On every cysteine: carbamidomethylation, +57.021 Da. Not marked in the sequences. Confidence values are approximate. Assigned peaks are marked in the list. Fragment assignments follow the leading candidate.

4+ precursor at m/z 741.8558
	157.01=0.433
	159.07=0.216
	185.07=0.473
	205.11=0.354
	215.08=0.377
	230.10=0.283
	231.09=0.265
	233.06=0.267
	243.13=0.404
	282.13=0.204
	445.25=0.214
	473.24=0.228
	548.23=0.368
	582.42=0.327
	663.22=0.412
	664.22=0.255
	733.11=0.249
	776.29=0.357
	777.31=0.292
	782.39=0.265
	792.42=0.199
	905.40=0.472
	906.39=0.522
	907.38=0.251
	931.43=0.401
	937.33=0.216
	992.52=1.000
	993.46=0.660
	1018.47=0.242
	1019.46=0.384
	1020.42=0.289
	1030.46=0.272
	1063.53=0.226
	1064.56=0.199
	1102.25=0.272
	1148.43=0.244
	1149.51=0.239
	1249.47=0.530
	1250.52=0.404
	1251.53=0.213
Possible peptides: no confident match

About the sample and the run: The material is from Homo sapiens. The experiment used Orbitrap Fusion as its mass spectrometer. MS2 resolution: low (0.5 m/z tolerance).